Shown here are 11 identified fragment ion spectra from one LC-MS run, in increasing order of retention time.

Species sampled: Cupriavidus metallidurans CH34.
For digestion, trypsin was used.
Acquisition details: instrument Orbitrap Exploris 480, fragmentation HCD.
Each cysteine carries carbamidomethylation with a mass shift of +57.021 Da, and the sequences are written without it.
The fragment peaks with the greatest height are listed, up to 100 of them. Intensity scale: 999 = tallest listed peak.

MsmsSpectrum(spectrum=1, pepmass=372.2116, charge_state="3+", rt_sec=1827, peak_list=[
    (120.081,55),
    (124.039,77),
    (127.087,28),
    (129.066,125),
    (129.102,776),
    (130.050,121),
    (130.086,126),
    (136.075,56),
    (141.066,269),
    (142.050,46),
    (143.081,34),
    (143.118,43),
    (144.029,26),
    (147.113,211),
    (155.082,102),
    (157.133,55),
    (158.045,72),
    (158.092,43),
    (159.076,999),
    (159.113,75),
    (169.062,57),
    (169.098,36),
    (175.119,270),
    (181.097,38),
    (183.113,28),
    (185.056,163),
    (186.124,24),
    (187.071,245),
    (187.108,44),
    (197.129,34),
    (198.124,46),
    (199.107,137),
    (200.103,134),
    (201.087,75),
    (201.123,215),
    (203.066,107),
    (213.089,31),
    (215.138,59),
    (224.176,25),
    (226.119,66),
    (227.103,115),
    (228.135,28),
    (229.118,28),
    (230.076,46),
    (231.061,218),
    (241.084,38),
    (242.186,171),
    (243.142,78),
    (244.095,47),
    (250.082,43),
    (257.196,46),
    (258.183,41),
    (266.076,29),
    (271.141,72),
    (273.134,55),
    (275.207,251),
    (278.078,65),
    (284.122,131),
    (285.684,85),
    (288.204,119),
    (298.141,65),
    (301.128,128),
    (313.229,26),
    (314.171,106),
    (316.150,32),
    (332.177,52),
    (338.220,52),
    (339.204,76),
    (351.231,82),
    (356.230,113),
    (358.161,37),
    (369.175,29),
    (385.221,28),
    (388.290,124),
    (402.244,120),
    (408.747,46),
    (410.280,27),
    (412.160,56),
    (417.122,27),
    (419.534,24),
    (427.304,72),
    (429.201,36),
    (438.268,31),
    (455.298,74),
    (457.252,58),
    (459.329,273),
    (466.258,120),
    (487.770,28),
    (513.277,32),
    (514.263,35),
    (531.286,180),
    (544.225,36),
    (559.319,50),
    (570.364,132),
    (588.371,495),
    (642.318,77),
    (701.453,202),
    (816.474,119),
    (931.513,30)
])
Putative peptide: KLNVEENIR
Assignment confidence: 0.90
Elemental formula: C47H83N15O16; Monoisotopic mass: 1113.6142 Da; Organism: Cupriavidus metallidurans; Residues whose order the peaks leave open: K1-L2
Fragment ions: y1+ 175.119, y2+ 288.204, y3+ 402.244, y4+ 531.286, b2+ 242.186, b3+ 356.230, b4+ 455.298, y1-NH3+ 158.092, y3-NH3+ 385.221, y4-H2O+ 513.277, y4-NH3+ 514.263, y5-H2O+ 642.318, b2-H2O+ 224.176, b3-H2O+ 338.220, b3-NH3+ 339.204, b4-NH3+ 438.268, a4+ 427.304

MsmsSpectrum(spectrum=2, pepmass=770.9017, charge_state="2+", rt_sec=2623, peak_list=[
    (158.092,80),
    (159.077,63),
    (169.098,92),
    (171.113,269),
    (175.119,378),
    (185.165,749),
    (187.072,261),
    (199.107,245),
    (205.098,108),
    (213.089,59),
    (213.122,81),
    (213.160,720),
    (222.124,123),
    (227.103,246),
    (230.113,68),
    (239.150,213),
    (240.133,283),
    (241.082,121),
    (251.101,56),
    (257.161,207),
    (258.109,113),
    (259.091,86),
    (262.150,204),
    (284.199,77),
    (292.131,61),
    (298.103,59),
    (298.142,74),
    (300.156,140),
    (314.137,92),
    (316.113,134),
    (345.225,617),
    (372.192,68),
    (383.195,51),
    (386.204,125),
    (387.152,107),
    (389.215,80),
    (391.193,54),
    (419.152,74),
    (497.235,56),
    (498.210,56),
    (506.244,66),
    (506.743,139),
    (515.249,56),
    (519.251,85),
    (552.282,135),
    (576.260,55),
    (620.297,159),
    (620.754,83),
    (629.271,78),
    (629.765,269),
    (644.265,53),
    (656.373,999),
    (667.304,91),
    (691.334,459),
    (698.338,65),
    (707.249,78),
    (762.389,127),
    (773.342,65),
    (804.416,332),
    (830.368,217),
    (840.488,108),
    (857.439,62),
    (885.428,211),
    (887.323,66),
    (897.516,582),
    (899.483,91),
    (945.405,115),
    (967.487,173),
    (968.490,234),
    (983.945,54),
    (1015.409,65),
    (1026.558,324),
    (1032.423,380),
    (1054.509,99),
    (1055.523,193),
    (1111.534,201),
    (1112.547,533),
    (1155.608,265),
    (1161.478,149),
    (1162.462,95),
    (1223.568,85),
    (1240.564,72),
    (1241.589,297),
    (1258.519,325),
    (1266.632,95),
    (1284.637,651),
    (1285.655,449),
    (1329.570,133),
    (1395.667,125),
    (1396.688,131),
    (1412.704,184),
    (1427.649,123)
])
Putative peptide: KQEEEGAIPVDAVR
Assignment confidence: 0.99
Elemental formula: C65H109N19O24; Monoisotopic mass: 1539.7893 Da; Organism: Cupriavidus metallidurans; Residues whose order the peaks leave open: A7-I8, P9-D11, A12-V13
Fragment ions: y1+ 175.119, y3+ 345.225, y6+ 656.373, y8+ 840.488, y9+ 897.516, y10+ 1026.558, y11+ 1155.608, y12+ 1284.637, y13+ 1412.704, b2+ 257.161, b3+ 386.204, b4+ 515.249, b8+ 885.428, y1-NH3+ 158.092, y12-H2O+ 1266.632, y13-NH3+ 1395.667, y13-NH3++ 698.338, b2-H2O+ 239.150, b2-NH3+ 240.133, b4-H2O+ 497.235, a8+ 857.439, p-NH3++ 762.389, int(EGA) 258.109, int(EEG-H2O) 298.103, int(EEG) 316.113, int(PVDA) 383.195, int(QEE) 387.152
Another precursor seems to contribute: LGEEGSYIATQESR/2 at m/z 770.37, with b2+ 171.113, y2+ 262.150, b3+ 300.156, y3+ 391.193, y4+ 519.251, y5+ 620.297, y6+ 691.334, y7+ 804.416, y8+ 967.487, y10+ 1111.534

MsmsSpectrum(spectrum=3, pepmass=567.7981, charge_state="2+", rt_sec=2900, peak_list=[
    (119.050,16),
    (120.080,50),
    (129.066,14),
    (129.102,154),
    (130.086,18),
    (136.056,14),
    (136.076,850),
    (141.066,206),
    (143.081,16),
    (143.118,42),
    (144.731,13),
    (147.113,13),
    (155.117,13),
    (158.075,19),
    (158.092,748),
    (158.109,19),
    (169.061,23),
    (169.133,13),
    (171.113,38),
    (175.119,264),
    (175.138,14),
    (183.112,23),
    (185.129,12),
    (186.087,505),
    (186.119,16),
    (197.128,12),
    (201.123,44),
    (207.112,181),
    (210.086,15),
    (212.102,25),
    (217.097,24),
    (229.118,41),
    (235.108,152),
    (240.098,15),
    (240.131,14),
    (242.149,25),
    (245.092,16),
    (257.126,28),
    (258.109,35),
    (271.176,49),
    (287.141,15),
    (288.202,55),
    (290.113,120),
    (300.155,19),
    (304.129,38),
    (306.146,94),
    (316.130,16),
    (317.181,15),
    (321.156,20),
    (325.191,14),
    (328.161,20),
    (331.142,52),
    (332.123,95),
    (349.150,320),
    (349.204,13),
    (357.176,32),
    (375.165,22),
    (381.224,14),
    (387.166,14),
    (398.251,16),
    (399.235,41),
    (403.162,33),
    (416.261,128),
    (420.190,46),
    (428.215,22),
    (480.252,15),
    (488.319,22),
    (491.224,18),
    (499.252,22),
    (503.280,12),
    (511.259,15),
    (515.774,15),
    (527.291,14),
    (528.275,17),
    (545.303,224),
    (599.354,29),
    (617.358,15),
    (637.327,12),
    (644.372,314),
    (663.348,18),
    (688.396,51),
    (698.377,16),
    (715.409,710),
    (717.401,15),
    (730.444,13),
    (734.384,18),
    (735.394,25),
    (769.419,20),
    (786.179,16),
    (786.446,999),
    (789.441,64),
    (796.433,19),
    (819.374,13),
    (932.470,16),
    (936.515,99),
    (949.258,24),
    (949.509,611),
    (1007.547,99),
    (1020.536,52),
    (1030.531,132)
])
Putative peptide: NAYAAVEQIR
Assignment confidence: 0.99
Elemental formula: C49H79N15O16; Monoisotopic mass: 1133.5829 Da; Organism: Cupriavidus metallidurans; Residues whose order the peaks leave open: N1-A2
Fragment ions: y1+ 175.119, y2+ 288.202, y3+ 416.261, y4+ 545.303, y5+ 644.372, y6+ 715.409, y7+ 786.446, y8+ 949.509, b2+ 186.087, b3+ 349.150, b4+ 420.190, b5+ 491.224, y2-NH3+ 271.176, y3-H2O+ 398.251, y3-NH3+ 399.235, y4-H2O+ 527.291, y4-NH3+ 528.275, y6-NH3+ 698.377, y6-H2O++ 349.204, y7-NH3+ 769.419, b2-NH3+ 169.061, b3-H2O+ 331.142, b3-NH3+ 332.123, b4-NH3+ 403.162, a2+ 158.092, a3+ 321.156, int(AA) 143.081, int(AV-CO) 143.118, int(AV) 171.113, int(VE-CO) 201.123, int(AY-CO) 207.112, int(VE) 229.118, int(AY) 235.108, int(EQ-H2O) 240.098, int(QI) 242.149, int(EQ) 258.109, int(AVE) 300.155, int(AYA) 306.146, int(VEQ) 357.176, int(AVEQ) 428.215, imm(Y) 136.076

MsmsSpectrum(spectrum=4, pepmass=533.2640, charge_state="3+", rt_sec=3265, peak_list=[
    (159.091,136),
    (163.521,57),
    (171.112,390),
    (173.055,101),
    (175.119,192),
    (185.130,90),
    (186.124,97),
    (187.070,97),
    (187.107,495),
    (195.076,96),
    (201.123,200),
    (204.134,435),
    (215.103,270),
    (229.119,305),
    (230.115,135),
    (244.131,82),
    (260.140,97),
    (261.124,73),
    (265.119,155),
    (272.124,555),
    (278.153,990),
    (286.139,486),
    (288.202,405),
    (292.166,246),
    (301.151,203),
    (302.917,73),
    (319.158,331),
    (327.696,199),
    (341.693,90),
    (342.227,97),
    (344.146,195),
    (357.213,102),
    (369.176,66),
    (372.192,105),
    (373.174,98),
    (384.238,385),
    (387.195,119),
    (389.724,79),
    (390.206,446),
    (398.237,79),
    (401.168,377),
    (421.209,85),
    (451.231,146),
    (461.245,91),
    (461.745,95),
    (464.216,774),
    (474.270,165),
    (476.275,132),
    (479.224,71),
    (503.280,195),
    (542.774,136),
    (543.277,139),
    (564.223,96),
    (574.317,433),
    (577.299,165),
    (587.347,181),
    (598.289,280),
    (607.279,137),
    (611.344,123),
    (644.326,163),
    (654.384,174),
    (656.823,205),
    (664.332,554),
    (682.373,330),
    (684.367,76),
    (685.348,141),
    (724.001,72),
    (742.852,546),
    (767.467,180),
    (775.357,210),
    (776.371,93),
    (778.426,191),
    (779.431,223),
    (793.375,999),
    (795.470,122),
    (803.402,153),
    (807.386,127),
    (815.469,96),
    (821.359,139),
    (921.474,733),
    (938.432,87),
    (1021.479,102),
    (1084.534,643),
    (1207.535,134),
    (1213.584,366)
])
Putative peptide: LGDVEYKESIGEMK
Assignment confidence: 0.99
Elemental formula: C69H112N16O25S; Monoisotopic mass: 1596.7705 Da; Organism: Cupriavidus metallidurans; Residues whose order the peaks leave open: G11-E12, M13-K14
Fragment ions: y2+ 278.153, y4+ 464.216, y5+ 577.299, y6+ 664.332, y7+ 793.375, y8+ 921.474, y8++ 461.245, y9+ 1084.534, y9++ 542.774, y10+ 1213.584, y11++ 656.823, y13++ 742.852, b2+ 171.112, b3+ 286.139, b9+ 1021.479, y2-H2O+ 260.140, y2-NH3+ 261.124, y7-H2O+ 775.357, y10-H2O++ 598.289, int(GDV) 272.124, int(DVE) 344.146, int(GDVE) 401.168, int(EYK) 421.209, y8++ isotope 461.745, y9++ isotope 543.277

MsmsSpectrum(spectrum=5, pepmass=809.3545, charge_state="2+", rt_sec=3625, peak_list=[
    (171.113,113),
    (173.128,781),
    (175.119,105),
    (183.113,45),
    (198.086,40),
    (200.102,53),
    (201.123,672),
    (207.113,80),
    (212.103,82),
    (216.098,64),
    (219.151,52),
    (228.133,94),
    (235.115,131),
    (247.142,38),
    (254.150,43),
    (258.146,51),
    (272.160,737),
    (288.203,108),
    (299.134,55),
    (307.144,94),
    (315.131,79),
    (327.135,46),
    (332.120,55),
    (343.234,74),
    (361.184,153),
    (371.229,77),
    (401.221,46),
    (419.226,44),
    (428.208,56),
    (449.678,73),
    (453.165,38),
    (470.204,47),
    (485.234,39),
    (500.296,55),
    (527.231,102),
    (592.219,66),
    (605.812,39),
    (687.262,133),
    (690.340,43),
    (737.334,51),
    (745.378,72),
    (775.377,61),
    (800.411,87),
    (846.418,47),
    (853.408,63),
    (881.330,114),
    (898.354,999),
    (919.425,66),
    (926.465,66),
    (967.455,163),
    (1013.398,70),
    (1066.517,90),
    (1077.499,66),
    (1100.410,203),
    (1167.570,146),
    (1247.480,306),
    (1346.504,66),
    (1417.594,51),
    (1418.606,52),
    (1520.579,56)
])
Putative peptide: TVAVFSDPNCGYCK
Assignment confidence: 0.99
Elemental formula: C69H104N18O23S2; Monoisotopic mass: 1616.6963 Da; Organism: Cupriavidus metallidurans; Residues whose order the peaks leave open: T1-V2, P8-N9, C13-K14
Fragment ions: y2+ 307.144, y3+ 470.204, y4+ 527.231, y5+ 687.262, y7+ 898.354, y7++ 449.678, y8+ 1013.398, y9+ 1100.410, y10+ 1247.480, y12+ 1417.594, b2+ 201.123, b3+ 272.160, b4+ 371.229, y7-NH3+ 881.330, b2-H2O+ 183.113, b3-H2O+ 254.150, a2+ 173.128, a4+ 343.234, int(VA) 171.113, int(PN) 212.103, int(VF-CO) 219.151, int(VF) 247.142, int(PNCGY) 592.219, y12+ isotope 1418.606
Another precursor seems to contribute: FSSQTVNYTLDGER/2 at m/z 808.88, with y1+ 175.119, y3+ 361.184, y6+ 690.340, y7+ 853.408, y9+ 1066.517, y10+ 1167.570

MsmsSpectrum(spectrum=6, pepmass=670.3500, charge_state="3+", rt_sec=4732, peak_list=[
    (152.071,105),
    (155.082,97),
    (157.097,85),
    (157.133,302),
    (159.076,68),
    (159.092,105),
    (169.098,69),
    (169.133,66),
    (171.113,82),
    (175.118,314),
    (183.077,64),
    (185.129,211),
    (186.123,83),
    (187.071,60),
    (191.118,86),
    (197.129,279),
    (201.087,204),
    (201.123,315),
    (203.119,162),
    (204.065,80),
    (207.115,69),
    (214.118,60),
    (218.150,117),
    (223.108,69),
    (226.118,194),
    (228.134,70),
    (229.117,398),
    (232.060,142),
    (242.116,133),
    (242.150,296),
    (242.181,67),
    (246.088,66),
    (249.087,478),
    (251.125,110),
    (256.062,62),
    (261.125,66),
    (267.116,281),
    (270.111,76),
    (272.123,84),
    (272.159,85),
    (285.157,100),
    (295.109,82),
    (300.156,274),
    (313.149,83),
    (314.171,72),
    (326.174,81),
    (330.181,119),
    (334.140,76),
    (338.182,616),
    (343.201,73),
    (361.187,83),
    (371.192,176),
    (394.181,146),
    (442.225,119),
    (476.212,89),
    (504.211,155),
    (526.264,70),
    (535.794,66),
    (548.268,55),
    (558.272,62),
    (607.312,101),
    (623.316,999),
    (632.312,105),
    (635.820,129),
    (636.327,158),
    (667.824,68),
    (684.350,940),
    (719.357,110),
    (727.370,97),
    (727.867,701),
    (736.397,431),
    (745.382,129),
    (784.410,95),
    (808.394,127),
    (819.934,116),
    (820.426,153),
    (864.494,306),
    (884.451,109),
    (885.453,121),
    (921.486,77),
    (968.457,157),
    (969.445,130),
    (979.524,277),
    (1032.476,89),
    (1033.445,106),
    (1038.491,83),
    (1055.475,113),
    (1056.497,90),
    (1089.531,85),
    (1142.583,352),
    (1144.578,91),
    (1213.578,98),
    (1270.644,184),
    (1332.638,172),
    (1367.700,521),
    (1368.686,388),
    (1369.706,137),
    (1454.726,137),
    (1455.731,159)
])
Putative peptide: AAVEAISPGAYDKLPYTSR
Assignment confidence: 0.99
Elemental formula: C90H141N23O29; Monoisotopic mass: 2008.0266 Da; Organism: Cupriavidus metallidurans; Residues whose order the peaks leave open: A1-V3, Y16-S18
Fragment ions: y1+ 175.118, y4+ 526.264, y5+ 623.316, y6+ 736.397, y7+ 864.494, y8+ 979.524, y9+ 1142.583, y10++ 607.312, y11+ 1270.644, y11++ 635.820, y12+ 1367.700, y12++ 684.350, y13+ 1454.726, y13++ 727.867, y14++ 784.410, y15++ 819.934, y16++ 884.451, b3+ 242.150, b4+ 371.192, b5+ 442.225, y13-NH3++ 719.357, b14-NH3+ 1369.706, int(PGA) 226.118, int(SPG) 242.116, int(AIS) 272.159, int(AVE) 300.156, int(SPGA) 313.149, int(EAI) 314.171, int(PGAYD) 504.211, y11++ isotope 636.327, y13+ isotope 1455.731

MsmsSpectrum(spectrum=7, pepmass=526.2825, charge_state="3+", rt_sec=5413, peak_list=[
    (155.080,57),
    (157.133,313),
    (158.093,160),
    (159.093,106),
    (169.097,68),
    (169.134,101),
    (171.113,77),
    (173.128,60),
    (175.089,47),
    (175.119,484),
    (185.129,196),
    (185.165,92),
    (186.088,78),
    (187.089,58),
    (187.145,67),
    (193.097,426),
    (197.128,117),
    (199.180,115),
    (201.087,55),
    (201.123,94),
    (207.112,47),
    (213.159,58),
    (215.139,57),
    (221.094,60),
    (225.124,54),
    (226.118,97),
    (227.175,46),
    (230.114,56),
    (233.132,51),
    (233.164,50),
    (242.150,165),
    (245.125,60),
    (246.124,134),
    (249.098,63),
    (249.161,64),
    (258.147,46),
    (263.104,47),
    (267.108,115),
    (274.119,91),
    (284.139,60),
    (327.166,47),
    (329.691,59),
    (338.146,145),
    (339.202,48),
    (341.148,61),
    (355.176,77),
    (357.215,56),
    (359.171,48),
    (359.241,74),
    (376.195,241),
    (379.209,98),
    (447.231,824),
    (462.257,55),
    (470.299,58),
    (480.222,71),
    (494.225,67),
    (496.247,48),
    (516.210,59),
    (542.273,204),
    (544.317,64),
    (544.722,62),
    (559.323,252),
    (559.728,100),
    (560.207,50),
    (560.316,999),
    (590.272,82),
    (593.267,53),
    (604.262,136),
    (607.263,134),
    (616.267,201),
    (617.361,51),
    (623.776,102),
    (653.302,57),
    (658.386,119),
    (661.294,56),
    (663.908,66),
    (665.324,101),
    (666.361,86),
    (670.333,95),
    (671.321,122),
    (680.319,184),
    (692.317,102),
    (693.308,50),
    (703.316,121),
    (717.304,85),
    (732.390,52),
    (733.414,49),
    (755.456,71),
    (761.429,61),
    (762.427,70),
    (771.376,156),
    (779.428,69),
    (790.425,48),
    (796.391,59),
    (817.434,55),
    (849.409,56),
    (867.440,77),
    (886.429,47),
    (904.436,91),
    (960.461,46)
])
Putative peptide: DKLLFDDGIIANSR
Assignment confidence: 0.99
Elemental formula: C69H113N19O23; Monoisotopic mass: 1575.8257 Da; Organism: Cupriavidus metallidurans; Residues whose order the peaks leave open: D1-L3, D7-G8, N12-S13
Fragment ions: y1+ 175.119, y3+ 376.195, y4+ 447.231, y5+ 560.316, y9+ 960.461, b3+ 357.215, b4+ 470.299, b5+ 617.361, b6+ 732.390, b8+ 904.436, y1-NH3+ 158.093, y2-NH3+ 245.125, y3-NH3+ 359.171, b2-H2O+ 226.118, b3-H2O+ 339.202, b8-H2O+ 886.429
Another precursor seems to contribute: EHAPWALTQYGFR/3 at m/z 525.93, with b2+ 267.108, b3+ 338.146, y3+ 379.209, y4+ 542.273, y5+ 670.333, b6+ 692.317, y6+ 771.376

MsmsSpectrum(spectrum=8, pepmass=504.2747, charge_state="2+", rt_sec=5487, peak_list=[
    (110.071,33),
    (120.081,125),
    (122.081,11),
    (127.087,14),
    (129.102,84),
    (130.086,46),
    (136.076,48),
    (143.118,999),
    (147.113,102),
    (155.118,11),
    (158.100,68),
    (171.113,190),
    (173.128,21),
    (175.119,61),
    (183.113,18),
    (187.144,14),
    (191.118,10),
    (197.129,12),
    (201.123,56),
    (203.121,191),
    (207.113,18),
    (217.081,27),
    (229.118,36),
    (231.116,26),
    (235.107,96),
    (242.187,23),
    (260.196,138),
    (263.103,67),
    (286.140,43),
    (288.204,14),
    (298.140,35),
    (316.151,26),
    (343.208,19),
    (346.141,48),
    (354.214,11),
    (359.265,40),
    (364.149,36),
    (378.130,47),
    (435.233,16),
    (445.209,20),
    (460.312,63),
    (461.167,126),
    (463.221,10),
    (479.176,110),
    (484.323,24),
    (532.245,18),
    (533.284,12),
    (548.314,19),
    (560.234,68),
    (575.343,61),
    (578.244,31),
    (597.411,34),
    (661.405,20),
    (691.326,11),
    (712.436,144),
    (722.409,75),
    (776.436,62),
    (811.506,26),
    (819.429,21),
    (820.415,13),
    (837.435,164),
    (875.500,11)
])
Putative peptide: GLDFDTVLK
Assignment confidence: 0.99
Elemental formula: C46H74N10O15; Monoisotopic mass: 1006.5335 Da; Organism: Cupriavidus metallidurans; Residues whose order the peaks leave open: G1-L2
Fragment ions: y1+ 147.113, y2+ 260.196, y3+ 359.265, y4+ 460.312, y5+ 575.343, y6+ 722.409, y7+ 837.435, b2+ 171.113, b3+ 286.140, y1-H2O+ 129.102, y1-NH3+ 130.086, y2-H2O+ 242.187, y7-H2O+ 819.429, y7-NH3+ 820.415, a2+ 143.118, int(TV-CO) 173.128, int(TV-H2O) 183.113, int(TV) 201.123, int(DT) 217.081, int(LD) 229.118, int(DF-CO) 235.107, int(DF) 263.103, int(DTV-H2O) 298.140, int(DTV) 316.151, int(FDT-H2O) 346.141, int(FDT) 364.149, int(DFD) 378.130, int(FDTV) 463.221, int(DFDT) 479.176, imm(F) 120.081

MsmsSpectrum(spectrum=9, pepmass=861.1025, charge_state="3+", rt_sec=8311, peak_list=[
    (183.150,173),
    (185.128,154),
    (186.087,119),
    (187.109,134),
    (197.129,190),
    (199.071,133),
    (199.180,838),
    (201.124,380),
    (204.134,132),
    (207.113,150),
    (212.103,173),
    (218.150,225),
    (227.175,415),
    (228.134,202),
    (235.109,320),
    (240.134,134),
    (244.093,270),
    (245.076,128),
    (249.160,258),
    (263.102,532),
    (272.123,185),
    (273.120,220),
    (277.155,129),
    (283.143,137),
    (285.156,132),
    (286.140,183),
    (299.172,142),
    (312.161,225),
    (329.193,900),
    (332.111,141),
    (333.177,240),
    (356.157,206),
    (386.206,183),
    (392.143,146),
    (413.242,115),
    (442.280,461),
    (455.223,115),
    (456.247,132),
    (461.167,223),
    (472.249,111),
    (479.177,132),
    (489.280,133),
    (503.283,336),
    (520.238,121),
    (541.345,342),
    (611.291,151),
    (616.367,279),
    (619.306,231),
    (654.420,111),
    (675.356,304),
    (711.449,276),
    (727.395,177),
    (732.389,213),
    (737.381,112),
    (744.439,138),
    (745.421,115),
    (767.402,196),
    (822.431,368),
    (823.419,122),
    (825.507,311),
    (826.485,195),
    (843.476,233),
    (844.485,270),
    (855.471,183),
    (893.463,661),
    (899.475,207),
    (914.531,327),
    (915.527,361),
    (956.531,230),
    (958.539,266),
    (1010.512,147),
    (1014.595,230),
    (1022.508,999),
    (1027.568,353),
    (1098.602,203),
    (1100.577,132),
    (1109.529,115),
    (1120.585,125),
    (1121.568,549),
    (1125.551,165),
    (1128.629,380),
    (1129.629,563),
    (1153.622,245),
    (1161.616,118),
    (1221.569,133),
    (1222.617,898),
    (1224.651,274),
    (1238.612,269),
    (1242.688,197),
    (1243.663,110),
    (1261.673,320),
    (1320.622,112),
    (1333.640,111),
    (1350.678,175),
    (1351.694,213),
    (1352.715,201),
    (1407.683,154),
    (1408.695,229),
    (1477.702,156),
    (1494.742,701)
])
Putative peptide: YIDQVIGGTNCVYAAMNGLVLPGR
Assignment confidence: 0.99
Elemental formula: C113H181N31O34S2; Monoisotopic mass: 2580.2829 Da; Organism: Cupriavidus metallidurans; Residues whose order the peaks leave open: Y1-I2, D3-Q4, G7-C11, M16-N17, P22-R24
Fragment ions: y3+ 329.193, y4+ 442.280, y5+ 541.345, y6+ 654.420, y7+ 711.449, y9+ 956.531, y10+ 1027.568, y11+ 1098.602, y12+ 1261.673, b2+ 277.155, b4+ 520.238, b5+ 619.306, b6+ 732.389, b11+ 1221.569, b12+ 1320.622, y3-NH3+ 312.161, y20-H2O++ 1022.508, a2+ 249.160, int(IGG) 228.134, int(GTN) 273.120, int(NGL) 285.156, int(IDQV) 456.247
Another precursor seems to contribute: FDESIDVAVQLGIDAK/2 at m/z 860.44, with y2+ 218.150, b2+ 263.102, y3+ 333.177, b3+ 392.143, b4+ 479.177, y5+ 503.283, y6+ 616.367, y9+ 914.531, y11+ 1128.629

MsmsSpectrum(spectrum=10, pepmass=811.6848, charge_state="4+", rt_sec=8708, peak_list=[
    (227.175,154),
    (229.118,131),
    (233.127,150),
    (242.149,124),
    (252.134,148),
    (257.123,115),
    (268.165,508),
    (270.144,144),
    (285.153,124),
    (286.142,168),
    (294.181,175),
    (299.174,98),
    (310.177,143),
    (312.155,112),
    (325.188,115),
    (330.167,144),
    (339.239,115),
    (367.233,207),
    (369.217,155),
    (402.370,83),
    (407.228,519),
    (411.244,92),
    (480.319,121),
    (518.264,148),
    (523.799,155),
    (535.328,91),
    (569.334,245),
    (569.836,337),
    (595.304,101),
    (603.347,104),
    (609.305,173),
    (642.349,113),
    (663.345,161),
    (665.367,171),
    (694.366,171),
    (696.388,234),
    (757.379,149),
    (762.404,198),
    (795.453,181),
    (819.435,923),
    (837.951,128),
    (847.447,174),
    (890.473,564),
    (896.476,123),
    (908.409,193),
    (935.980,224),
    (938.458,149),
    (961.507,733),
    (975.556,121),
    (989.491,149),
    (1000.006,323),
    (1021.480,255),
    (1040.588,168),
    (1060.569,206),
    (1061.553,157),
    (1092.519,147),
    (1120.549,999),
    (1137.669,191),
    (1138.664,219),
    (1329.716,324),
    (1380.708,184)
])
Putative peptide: LSYDADKDLVPVAVLTDVPTAVAAGVQQPYK
Assignment confidence: 0.90
Elemental formula: C147H235N35O47; Monoisotopic mass: 3242.7075 Da; Organism: Cupriavidus metallidurans; Residues whose order the peaks leave open: L1-D8, V12-A13, V14-V18, P19-A21, Y30-K31
Fragment ions: y2+ 310.177, y3+ 407.228, y5+ 663.345, y6+ 762.404, y7+ 819.435, y8+ 890.473, y9+ 961.507, y10+ 1060.569, y13+ 1329.716, y13++ 665.367, b8+ 908.409, b9+ 1021.480, b10+ 1120.549, b11++ 609.305, b13++ 694.366, y4-NH3+ 518.264, int(DL) 229.118, int(AVA) 242.149, int(PTA-H2O) 252.134, int(QQ) 257.123, int(PVA) 268.165, int(PTA) 270.144, int(GVQ) 285.153, int(DVP) 312.155, int(LTD) 330.167, int(VPVA) 367.233, int(PVAVL) 480.319

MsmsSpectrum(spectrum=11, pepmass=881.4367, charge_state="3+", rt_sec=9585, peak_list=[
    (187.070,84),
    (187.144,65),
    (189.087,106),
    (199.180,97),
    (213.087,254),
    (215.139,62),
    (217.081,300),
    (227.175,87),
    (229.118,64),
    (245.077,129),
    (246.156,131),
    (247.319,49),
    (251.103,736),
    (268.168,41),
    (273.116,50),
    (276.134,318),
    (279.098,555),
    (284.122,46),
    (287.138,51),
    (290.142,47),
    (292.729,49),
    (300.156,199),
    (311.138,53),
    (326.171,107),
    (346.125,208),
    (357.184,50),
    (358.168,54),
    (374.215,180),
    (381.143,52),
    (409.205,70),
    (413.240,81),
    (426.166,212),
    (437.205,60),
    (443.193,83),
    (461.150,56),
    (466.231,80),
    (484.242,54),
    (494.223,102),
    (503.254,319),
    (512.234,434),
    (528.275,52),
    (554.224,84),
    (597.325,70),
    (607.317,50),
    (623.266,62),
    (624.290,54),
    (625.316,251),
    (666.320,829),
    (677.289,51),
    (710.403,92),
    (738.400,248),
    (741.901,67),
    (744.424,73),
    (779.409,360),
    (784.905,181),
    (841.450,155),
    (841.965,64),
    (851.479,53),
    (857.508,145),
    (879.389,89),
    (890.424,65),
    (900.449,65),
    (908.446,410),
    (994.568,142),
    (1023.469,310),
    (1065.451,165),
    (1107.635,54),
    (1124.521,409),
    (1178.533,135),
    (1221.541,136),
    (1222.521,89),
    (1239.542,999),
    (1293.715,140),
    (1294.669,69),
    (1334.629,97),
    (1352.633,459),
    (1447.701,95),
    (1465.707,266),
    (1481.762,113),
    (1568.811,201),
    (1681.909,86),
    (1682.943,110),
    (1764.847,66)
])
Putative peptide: TDEESGQTIISGMGELHLEILVDR
Assignment confidence: 0.90
Elemental formula: C111H184N30O42S; Monoisotopic mass: 2641.2905 Da; Residues whose order the peaks leave open: T1-D2, E4-I9, G12-M13, G14-E15, E19-V22, D23-R24
Fragment ions: y2+ 290.142, y6+ 744.424, y7+ 857.508, y8+ 994.568, y9+ 1107.635, y11+ 1293.715, y13+ 1481.762, y14+ 1568.811, y14++ 784.905, y15+ 1681.909, y15++ 841.450, b2+ 217.081, b3+ 346.125, y2-NH3+ 273.116, a2+ 189.087
Another precursor seems to contribute: DYFQPDIGEILIDTDEIYEQAR/3 at m/z 881.75, with y2+ 246.156, b2+ 279.098, y3+ 374.215, b3+ 426.166, y4+ 503.254, b4+ 554.224, y5+ 666.320, y6+ 779.409, b7+ 879.389, y7+ 908.446, y8+ 1023.469, b9+ 1065.451, y9+ 1124.521, b10+ 1178.533, y10+ 1239.542, y11+ 1352.633, y12+ 1465.707